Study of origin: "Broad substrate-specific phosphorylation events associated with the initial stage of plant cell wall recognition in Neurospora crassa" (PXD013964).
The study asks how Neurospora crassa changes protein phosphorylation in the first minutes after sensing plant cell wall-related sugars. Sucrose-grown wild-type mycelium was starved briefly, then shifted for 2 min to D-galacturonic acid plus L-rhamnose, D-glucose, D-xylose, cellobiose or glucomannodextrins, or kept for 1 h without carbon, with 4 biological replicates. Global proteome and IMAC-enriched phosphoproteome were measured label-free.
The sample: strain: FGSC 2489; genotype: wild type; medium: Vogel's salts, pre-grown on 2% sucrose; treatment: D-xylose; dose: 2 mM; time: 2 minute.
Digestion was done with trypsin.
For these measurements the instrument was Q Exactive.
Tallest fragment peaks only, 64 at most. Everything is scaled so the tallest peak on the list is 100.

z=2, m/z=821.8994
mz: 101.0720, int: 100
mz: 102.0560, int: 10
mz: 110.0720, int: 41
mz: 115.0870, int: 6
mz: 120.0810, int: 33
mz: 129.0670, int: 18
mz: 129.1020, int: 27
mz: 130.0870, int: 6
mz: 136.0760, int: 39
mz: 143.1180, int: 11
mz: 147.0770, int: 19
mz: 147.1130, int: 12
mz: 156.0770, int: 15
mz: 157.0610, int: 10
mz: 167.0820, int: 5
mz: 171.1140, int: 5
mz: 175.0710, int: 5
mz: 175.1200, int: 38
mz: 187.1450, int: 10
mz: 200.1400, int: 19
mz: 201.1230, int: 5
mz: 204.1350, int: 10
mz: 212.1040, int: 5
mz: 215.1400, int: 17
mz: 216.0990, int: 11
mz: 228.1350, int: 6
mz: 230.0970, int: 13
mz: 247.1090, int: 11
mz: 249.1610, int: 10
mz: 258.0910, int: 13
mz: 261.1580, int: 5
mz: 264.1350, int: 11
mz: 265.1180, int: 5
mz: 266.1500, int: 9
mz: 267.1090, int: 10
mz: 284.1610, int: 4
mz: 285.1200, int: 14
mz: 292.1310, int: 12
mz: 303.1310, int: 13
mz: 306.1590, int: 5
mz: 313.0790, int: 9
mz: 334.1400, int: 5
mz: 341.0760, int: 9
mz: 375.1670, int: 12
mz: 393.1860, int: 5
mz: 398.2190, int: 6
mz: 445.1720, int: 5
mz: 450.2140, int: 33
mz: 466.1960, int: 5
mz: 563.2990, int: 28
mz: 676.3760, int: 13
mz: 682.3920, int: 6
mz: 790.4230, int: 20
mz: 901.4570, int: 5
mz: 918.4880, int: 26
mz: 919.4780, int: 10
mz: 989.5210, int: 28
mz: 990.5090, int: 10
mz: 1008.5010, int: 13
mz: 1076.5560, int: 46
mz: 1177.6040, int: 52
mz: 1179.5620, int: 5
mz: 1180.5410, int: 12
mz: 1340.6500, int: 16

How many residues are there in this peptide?
15 residues.

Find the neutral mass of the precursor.
1641.784 Da = 2 × (m/z − 1.00728).

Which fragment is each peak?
[(175.12, "y1 +R"), (306.16, "y2 +M"), (393.19, "y3 +S"), (450.21, "y4 +G"), (563.30, "y5 +L"), (676.38, "y6 +L"), (790.42, "y7 +N"), (918.49, "y8 +Q"), (989.52, "y9 +A"), (1076.56, "y10 +S"), (1177.60, "y11 +T"), (1340.65, "y12 +Y"), (175.07, "b2 +SS"), (303.13, "b3 +Q"), (466.20, "b4 +Y"), (901.46, "y8-NH3"), (157.06, "b2-H2O"), (285.12, "b3-H2O"), (147.08, "a2"), (143.12, "int. LG-CO"), (171.11, "int. LG"), (200.14, "int. NL-CO"), (216.10, "int. SQ"), (228.14, "int. NL"), (247.11, "int. YT-H2O"), (264.14, "int. QY-CO"), (265.12, "int. YT"), (292.13, "int. QY"), (101.07, "Imm-Q"), (136.08, "Imm-Y")]

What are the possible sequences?
SSQYTSAQNLLGSMR
Assignment confidence: 99%

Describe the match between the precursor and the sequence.
By calculation the m/z is 821.8963, which means an error of +3.8 ppm.

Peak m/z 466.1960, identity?
The annotation at m/z 466.1960 is b4, which stands for the first 4 residues (SSQY), charge 1+.